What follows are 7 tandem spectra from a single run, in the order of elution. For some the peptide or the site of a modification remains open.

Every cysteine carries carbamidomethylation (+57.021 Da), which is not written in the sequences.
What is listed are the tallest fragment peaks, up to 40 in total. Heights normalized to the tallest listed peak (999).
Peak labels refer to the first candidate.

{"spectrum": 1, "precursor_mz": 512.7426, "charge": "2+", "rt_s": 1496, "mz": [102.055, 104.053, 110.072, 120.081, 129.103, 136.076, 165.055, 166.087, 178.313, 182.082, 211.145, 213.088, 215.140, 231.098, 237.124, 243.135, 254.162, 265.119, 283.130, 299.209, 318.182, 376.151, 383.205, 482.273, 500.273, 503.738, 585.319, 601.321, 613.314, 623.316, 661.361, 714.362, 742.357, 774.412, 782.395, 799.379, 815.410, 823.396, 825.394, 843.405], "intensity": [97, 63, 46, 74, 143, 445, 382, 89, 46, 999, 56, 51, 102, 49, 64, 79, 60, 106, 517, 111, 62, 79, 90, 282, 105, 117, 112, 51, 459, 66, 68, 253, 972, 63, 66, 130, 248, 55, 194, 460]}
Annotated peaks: [(182.082, "y1 +Y"), (283.130, "y2 +T"), (254.162, "b2 +RP"), (383.205, "b3 +E"), (482.273, "b4 +V"), (613.314, "b5 +M"), (742.357, "b6 +E"), (843.405, "b7 +T"), (265.119, "y2-H2O"), (825.394, "b7-H2O"), (585.319, "a5"), (714.362, "a6"), (815.410, "a7"), (503.738, "prec-H2O²⁺"), (213.088, "internal-ET-H2O"), (231.098, "internal-ET"), (102.055, "immonium E"), (104.053, "immonium M"), (136.076, "immonium Y")]
Top hit: RPEVMETY
Probability correct: 98%
Modifications: none; Bonds covered: 6 of 7; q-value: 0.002; Residues the ladder does not order: R1-P2

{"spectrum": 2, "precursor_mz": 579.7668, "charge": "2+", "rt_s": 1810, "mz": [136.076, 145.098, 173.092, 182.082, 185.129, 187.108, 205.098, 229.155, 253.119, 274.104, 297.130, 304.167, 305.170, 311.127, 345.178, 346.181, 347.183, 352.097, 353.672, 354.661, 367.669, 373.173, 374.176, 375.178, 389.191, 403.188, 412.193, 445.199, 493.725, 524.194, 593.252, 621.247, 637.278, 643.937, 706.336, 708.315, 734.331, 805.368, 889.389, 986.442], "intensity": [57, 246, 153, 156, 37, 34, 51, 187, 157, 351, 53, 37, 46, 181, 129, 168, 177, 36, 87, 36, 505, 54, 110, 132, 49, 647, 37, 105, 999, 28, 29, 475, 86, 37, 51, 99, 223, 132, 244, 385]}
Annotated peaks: [(182.082, "y1 +Y"), (253.119, "y2 +A"), (889.389, "y7"), (445.199, "y7²⁺"), (986.442, "y8 +P"), (493.725, "y8²⁺"), (173.092, "b2 +TA"), (145.098, "a2"), (524.194, "internal-PECH"), (621.247, "internal-PPECH"), (637.278, "internal-PECHL"), (708.315, "internal-PECHLA"), (734.331, "internal-PPECHL"), (136.076, "immonium Y")]
Top hit: TAPPECHLAY
Probability correct: 85%
Modifications: only the fixed ones; Bonds covered: 4 of 9; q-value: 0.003; Residues the ladder does not order: T1-A2, P4-L8

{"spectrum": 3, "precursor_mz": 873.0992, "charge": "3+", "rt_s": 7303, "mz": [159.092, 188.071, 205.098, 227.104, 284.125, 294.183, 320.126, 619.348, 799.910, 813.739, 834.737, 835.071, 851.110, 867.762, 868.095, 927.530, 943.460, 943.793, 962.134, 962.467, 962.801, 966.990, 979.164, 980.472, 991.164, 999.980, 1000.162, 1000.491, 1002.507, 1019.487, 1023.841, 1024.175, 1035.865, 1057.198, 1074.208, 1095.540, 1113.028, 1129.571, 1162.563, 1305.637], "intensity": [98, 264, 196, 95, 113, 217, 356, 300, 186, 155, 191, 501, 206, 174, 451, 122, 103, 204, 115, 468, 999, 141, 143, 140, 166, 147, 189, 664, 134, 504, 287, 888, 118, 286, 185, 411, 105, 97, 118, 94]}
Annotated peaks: none
Top hit: unidentified

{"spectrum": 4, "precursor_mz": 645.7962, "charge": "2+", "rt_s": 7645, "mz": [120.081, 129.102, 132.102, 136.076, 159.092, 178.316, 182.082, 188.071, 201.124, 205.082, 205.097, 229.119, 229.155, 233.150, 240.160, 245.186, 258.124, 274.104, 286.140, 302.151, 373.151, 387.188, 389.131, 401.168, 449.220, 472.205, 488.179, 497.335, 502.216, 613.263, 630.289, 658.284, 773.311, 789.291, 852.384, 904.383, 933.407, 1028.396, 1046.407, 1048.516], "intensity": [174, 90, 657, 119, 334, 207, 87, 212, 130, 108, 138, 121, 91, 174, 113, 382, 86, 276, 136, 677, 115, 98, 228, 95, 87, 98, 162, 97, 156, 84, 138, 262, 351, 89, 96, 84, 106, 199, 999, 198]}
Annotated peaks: [(132.102, "y1 +L"), (245.186, "y2 +L"), (258.124, "b2 +WA"), (373.151, "b3 +D"), (488.179, "b4 +D"), (658.284, "b6 +GL"), (773.311, "b7 +D"), (1046.407, "b10 +TGD"), (1028.396, "b10-H2O"), (630.289, "a6"), (201.124, "internal-LD-CO"), (229.119, "internal-LD"), (274.104, "internal-DTG"), (286.140, "internal-DGL"), (387.188, "internal-GLDT"), (389.131, "internal-DTGD"), (401.168, "internal-DDGL"), (159.092, "immonium W")]
Top hit: WADDGLDTGDLL
Probability correct: 98%
Modifications: none; Bonds covered: 7 of 11; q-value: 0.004; Residues the ladder does not order: W1-A2, G5-L6, T8-D10

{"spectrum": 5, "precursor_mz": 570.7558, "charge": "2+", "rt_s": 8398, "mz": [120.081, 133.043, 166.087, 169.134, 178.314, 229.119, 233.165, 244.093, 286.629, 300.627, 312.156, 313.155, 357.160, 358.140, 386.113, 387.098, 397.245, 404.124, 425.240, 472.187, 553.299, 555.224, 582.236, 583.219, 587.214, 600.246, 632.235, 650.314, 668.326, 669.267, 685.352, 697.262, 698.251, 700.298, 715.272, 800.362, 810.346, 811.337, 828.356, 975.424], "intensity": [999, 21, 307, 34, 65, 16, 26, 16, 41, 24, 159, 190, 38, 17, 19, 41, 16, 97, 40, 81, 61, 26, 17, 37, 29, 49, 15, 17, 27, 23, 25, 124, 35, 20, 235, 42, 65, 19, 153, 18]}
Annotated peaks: [(166.087, "y1 +F"), (313.155, "y2 +F"), (244.093, "b2 +QD"), (404.124, "b3 +C"), (600.246, "b5 +PV"), (715.272, "b6 +D"), (828.356, "b7 +L"), (975.424, "b8 +F"), (386.113, "b3-H2O"), (387.098, "b3-NH3"), (582.236, "b5-H2O"), (583.219, "b5-NH3"), (697.262, "b6-H2O"), (698.251, "b6-NH3"), (810.346, "b7-H2O"), (811.337, "b7-NH3"), (800.362, "a7"), (229.119, "internal-DL"), (312.156, "internal-PVD"), (357.160, "internal-CPV"), (425.240, "internal-PVDL"), (472.187, "internal-DCPV"), (120.081, "immonium F"), (133.043, "immonium C(cam)")]
Top hit: QDCPVDLFF
Probability correct: 98%
Modifications: only the fixed ones; Bonds covered: 6 of 8; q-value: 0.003; Residues the ladder does not order: Q1-D2, P4-V5

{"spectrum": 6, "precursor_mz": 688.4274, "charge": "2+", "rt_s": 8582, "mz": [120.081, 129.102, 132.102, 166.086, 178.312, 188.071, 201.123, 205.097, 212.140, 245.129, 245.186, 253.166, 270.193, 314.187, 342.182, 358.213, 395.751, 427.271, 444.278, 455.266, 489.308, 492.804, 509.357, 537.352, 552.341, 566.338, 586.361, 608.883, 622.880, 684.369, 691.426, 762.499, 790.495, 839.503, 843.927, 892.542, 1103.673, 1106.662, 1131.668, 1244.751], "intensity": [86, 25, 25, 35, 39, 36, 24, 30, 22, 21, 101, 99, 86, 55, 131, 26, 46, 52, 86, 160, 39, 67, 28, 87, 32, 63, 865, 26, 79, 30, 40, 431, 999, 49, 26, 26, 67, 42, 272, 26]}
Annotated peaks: [(132.102, "y1 +L"), (245.186, "y2 +L"), (489.308, "y4 +PF"), (586.361, "y5 +P"), (839.503, "y8 +PGV"), (1106.662, "y11 +PGL"), (270.193, "b2 +LR"), (537.352, "b5 +PGL"), (691.426, "b7 +PG"), (790.495, "b8 +V"), (395.751, "b8²⁺"), (444.278, "b9²⁺ +P"), (492.804, "b10²⁺ +P"), (1131.668, "b11 +F"), (566.338, "b11²⁺"), (1244.751, "b12 +L"), (622.880, "b12²⁺"), (253.166, "b2-NH3"), (509.357, "a5"), (762.499, "a8"), (1103.673, "a11"), (245.129, "internal-PF"), (342.182, "internal-PPF"), (358.213, "internal-PFL"), (455.266, "internal-PPFL"), (120.081, "immonium F")]
Top hit: LRPGLPGVPPFLL
Probability correct: 99%
Modifications: none; Bonds covered: 8 of 12; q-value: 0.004; Residues the ladder does not order: L1-R2, P3-L5, P6-G7

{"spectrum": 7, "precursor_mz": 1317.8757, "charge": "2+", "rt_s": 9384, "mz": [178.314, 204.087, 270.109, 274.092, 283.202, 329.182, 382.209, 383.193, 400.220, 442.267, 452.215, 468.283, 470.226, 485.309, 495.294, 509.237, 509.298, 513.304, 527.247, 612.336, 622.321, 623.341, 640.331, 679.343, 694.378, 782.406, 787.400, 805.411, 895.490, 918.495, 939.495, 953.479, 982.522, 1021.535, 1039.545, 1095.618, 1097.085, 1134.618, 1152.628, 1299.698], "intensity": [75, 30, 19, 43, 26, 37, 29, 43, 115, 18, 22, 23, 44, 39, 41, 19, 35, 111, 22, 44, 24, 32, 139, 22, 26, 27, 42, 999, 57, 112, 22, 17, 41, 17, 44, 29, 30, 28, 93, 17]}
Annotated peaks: none
Top hit: no confident match

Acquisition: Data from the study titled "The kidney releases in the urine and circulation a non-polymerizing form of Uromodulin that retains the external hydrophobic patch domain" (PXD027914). Sample species: Homo sapiens. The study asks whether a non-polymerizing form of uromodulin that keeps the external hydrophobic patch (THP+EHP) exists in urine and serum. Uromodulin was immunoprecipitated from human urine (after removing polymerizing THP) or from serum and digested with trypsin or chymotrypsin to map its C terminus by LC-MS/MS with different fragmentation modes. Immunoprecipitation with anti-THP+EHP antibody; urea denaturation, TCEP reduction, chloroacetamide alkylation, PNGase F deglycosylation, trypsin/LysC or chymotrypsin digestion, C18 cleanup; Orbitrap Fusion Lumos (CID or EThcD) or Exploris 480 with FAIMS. Recorded for this sample: method: Orbitrap Fusion Lumos, chymotrypsin digest, EThcD. The protease here was chymotrypsin. The data were collected using HCD fragmentation.